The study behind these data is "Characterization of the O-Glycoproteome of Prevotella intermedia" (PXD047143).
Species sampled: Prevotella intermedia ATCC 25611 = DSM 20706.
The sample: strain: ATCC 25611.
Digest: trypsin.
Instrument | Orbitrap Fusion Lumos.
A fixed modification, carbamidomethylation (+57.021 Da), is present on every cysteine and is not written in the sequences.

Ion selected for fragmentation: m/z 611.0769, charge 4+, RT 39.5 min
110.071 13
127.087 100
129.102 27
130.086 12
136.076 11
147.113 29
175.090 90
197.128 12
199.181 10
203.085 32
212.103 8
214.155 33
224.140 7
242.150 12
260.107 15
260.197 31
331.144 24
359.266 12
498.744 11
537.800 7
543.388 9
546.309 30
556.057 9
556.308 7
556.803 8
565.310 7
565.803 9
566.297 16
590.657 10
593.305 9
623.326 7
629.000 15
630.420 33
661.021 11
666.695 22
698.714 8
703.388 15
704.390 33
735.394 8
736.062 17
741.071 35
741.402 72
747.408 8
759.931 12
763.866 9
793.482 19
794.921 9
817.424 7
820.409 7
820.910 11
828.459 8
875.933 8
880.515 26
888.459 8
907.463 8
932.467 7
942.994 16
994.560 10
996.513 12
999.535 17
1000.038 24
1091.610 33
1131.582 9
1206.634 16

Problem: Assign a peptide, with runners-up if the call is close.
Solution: AMQIIDNHLAKDPNSYSALVLK
Estimated confidence: 0.99
Competing matches: none found

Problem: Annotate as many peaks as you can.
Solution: 110.07 -> H immonium, 129.10 -> y1-H2O, 130.09 -> y1-NH3, 136.08 -> Y immonium, 147.11 -> y1, 175.09 -> a2, 203.09 -> b2, 212.10 -> PN internal, 214.16 -> QI-CO internal, 242.15 -> QI internal, 260.11 -> MQ internal, 260.20 -> y2, 331.14 -> b3, 359.27 -> y3, 537.80 -> y10-NH3(2+), 543.39 -> y5, 546.31 -> y10(2+), 590.66 -> y16(3+), 629.00 -> y17(3+), 630.42 -> y6, 666.70 -> y18(3+), 703.39 -> y13(2+), 704.39 -> y19(3+), 759.93 -> y14(2+), 793.48 -> y7, 828.46 -> y15(2+), 880.52 -> y8, 942.99 -> y17(2+), 994.56 -> y9, 999.54 -> y18(2+), 1000.04 -> y18(2+)+i, 1091.61 -> y10, 1206.63 -> y11

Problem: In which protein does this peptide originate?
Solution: TPR domain protein (CUB97_02315, A0A0S3UIL2), residues 276 to 297; it is shared, with other genes numbering 10.

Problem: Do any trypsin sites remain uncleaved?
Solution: Missed sites: 1, after K11.

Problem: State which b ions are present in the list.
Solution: b2 and b3.